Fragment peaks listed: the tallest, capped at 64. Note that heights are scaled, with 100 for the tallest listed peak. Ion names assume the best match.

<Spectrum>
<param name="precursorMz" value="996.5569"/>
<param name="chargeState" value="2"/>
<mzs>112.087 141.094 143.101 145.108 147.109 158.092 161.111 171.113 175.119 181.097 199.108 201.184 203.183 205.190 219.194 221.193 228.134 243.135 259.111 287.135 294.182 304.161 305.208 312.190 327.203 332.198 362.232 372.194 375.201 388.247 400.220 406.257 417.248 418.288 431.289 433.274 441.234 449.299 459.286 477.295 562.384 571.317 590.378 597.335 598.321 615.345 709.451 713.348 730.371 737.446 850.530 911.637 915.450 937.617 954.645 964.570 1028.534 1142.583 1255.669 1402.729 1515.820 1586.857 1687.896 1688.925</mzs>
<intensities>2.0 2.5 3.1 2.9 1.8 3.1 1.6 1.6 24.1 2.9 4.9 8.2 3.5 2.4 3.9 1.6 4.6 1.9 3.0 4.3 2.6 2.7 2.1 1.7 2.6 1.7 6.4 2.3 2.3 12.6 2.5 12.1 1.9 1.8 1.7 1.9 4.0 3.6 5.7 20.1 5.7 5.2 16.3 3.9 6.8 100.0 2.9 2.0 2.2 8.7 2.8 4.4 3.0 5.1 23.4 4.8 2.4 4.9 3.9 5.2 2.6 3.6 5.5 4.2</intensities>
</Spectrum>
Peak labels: y(1) +R = 175.119; y(2) +E = 304.161; y(3) +I = 417.248; y(5) +PT = 615.345; y(6) +D = 730.371; y(8) +AN = 915.450; y(9) +L = 1028.534; y(10) +N = 1142.583; y(11) +L = 1255.669; y(12) +F = 1402.729; y(13) +L = 1515.820; y(14) +A = 1586.857; b(1) +[iTRAQ8plex]-T = 406.257; b(2) +A = 477.295; b(3) +L = 590.378; b(4) +F = 737.446; b(5) +L = 850.530; b(6) +N = 964.570; b(13) = 1688.925; y(1)-NH3 = 158.092; y(2)-NH3 = 287.135; y(3)-NH3 = 400.220; y(5)-H2O = 597.335; y(5)-NH3 = 598.321; y(6)-NH3 = 713.348; b(2)-H2O = 459.286; a(2) = 449.299; a(3) = 562.384; a(4) = 709.451; int. PT-CO = 171.113; int. PT-H2O = 181.097; int. PT = 199.108; int. LN = 228.134; int. IE = 243.135; int. PTI-H2O = 294.182; int. PTI = 312.190; int. ALF = 332.198; int. FLN = 375.201; int. PTIE = 441.234; immonium R-NH3 = 112.087
What it could be:
#1 [iTRAQ8plex]-TALFLNLANDPTIER - 99%
Modifications: an iTRAQ 8-plex tag on the N-terminus
Elemental formula: C82[13C]7H146N23[15N]O27
Share of listed intensity explained: 73%
Bonds covered: 12 of 14
Taxon: Phaeodactylum tricornutum
Observed mass: 1991.099 Da

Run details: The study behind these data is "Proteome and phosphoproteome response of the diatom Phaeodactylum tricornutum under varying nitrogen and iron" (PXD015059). The origin of the sample is Phaeodactylum tricornutum. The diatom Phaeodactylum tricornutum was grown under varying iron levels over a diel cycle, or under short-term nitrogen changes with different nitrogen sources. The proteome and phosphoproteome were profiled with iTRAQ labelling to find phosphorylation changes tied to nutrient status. Recorded for this sample: material: cells. Cleaved with trypsin. Run on LTQ Orbitrap Velos.